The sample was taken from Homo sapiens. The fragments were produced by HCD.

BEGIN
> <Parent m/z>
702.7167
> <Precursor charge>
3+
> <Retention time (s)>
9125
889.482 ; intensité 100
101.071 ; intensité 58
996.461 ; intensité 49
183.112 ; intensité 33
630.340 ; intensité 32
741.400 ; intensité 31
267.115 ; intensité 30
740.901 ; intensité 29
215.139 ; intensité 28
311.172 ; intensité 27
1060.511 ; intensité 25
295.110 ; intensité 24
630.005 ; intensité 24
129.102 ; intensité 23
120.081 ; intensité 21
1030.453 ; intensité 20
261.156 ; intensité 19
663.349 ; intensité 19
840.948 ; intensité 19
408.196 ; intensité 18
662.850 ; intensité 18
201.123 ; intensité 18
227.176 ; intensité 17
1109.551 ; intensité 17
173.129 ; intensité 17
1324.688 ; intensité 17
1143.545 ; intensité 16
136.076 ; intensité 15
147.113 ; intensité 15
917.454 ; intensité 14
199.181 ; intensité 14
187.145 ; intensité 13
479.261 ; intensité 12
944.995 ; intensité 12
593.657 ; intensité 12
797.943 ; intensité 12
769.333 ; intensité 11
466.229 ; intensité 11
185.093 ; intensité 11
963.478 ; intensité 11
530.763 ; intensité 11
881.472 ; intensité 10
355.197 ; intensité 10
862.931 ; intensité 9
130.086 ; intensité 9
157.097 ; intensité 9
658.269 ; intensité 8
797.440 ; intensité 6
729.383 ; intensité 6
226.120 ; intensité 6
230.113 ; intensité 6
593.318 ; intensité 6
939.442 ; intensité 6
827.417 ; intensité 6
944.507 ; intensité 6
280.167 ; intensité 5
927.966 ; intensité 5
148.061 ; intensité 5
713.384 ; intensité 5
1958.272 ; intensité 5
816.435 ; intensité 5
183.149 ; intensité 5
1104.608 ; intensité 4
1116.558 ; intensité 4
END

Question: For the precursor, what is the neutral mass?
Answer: Evaluating 3 × (m/z − 1.00728) gives 2105.128 Da.

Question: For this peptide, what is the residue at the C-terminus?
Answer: K, lysine.

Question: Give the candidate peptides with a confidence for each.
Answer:
#1 VTQPSLGVGYELGRAVAFNK, probability 0.99

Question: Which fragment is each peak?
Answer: 101.07 immonium Q | 120.08 immonium F | 129.10 y1-H2O | 130.09 y1-NH3 | 136.08 immonium Y | 147.11 y1 | 173.13 a2 | 183.11 b2-H2O | 201.12 b2 | 261.16 y2 | 311.17 b3-H2O | 355.20 internal PSLG | 479.26 y4 | 662.85 y12^2+ | 663.35 y12^2+ isotope | 729.38 b14^2+ | 740.90 y14^2+ | 741.40 y14^2+ isotope | 797.44 y15^2+ | 840.95 y16^2+ | 889.48 y17^2+ | 944.51 y18-H2O^2+ | 945.00 y18-NH3^2+ | 1104.61 y10 | 1324.69 y12

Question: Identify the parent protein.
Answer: 5-hydroxymethyl-dUMP N-hydrolase (DNPH1, O43598), residues 94 to 113.